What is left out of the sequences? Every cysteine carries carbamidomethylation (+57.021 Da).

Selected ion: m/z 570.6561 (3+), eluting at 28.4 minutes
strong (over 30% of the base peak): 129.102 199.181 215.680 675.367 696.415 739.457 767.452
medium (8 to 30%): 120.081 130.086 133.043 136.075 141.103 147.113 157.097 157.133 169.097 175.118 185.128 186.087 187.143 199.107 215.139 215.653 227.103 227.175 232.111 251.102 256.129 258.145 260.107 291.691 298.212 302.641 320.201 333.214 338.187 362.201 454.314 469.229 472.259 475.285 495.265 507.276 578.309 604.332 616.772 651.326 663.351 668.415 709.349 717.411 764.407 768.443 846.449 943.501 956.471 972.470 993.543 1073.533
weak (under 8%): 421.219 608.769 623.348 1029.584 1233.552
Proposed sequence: RALIAGGGAPEIEISQK - 99%
Modifications: none | Elemental formula: C74H128N22O24 | Intensity explained: 42% | Backbone bonds with an ion: 11 of 16 | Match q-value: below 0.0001 | Protein: T-complex protein 1 subunit delta (EmuJ_000909400, A0A068YGI4) | Protein positions: 407-423 | Taxon: Echinococcus multilocularis | Order taken from the database: R1-I4, A5-G6, S15-Q16
Fragment assignments:
- 129.102: y1-H2O
- 130.086: y1-NH3
- 147.113: y1
- 186.087: int(AGG)
- 258.145: y2-NH3
- 291.691: b6 2+
- 298.212: int(ALI)
- 320.201: b7 2+
- 362.201: y3
- 454.314: b4
- 469.229: int(PEIE)
- 472.259: y8 2+
- 475.285: y4
- 604.332: y5
- 668.415: a8
- 696.415: b8
- 717.411: y6
- 739.457: a9
- 767.452: b9
- 846.449: y7
- 943.501: y8
- 993.543: b11

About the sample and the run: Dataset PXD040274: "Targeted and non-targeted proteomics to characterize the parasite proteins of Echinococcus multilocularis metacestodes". The sample analysed here came from Echinococcus multilocularis. Experimental condition: material: metacestode vesicle tissue; method: nanoLC C18, Q Exactive, data-dependent label-free. Enzyme: trypsin. Fragmentation was carried out by HCD.